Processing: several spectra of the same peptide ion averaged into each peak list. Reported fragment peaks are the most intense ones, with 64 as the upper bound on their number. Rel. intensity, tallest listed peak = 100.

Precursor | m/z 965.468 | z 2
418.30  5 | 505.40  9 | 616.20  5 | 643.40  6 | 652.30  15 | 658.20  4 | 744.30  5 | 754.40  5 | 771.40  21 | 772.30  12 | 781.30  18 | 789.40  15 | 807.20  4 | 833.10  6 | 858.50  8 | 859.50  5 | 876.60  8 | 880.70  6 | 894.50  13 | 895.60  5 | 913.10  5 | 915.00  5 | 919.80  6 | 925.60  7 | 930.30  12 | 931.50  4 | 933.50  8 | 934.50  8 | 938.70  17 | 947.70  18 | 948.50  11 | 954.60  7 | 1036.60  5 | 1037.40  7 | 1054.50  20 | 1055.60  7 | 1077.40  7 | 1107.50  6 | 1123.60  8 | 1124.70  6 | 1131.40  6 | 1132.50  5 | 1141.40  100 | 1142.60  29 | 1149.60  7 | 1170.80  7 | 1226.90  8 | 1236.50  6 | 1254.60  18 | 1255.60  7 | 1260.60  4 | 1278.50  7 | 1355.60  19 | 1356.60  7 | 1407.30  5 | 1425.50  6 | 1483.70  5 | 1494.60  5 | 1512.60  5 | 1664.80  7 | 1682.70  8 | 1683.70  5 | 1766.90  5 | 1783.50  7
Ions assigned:
- y4, 418.30
- y5, 505.40
- y6, 652.30
- y7, 781.30
- y8, 894.50
- y9, 1054.50
- y10, 1141.40
- y11, 1254.60
- y12, 1355.60
- y13, 1483.70
- y15++, 880.70
- b7, 789.40
- b8, 876.60
- b10, 1149.60
- b11, 1278.50
- b12, 1425.50
- b13, 1512.60
- b15, 1682.70
- y9-NH3, 1037.40
- y10-H2O, 1123.60
- y11-H2O, 1236.50
- b6-H2O, 658.20
- b7-H2O, 771.40
- b8-H2O, 858.50
- b10-H2O, 1131.40
- b11-H2O, 1260.60
- b13-H2O, 1494.60
- b15-H2O, 1664.80
- b16-NH3, 1766.90
- y8 isotope, 895.60
- y9 isotope, 1055.60
- y10-H2O isotope, 1124.70
- y10 isotope, 1142.60
- y11 isotope, 1255.60
- y12 isotope, 1356.60
- b15 isotope, 1683.70
Candidate: GLFEQTISC[Carbamidomethyl]LEM[Oxidation]SGLTK, probability 0.99
Molecular formula: C82H136N20O29S2; Theoretical neutral mass: 1928.9224 Da; Intensity explained: 67%; From protein: Nucleoporin nup85 (nup85, Q9UUE5); Position in protein: 224-240; Taxon: Schizosaccharomyces pombe

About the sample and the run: In terms of species, the sample is from Schizosaccharomyces pombe. Fragmentation | CID. Fragment masses are of low resolution, good to about 0.5 m/z.